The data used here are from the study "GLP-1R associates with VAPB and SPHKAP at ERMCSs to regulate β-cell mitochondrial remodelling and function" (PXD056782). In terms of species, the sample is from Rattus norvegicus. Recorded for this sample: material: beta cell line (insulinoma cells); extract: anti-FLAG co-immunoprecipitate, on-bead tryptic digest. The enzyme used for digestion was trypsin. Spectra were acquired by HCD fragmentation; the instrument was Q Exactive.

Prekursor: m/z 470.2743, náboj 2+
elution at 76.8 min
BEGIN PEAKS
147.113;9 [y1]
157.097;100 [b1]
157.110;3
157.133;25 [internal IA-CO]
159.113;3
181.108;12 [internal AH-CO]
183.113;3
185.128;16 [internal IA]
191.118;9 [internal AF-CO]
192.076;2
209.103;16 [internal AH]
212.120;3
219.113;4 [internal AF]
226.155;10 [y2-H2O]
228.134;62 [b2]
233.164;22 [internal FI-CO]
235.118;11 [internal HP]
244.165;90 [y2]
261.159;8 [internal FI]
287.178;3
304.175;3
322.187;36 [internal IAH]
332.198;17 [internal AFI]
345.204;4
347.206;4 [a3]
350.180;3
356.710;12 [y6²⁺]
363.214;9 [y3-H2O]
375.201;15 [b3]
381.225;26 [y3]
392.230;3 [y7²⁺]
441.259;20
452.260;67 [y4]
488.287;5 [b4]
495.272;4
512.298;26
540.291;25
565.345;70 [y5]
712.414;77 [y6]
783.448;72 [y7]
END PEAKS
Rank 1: [Carbamyl]-LAFIAHPK, probability 90%
PTMs: carbamylation on the N-terminus
Explained intensity: 89%
Backbone bonds with an ion: 7 of 7
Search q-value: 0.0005
Measured neutral mass: 938.534 Da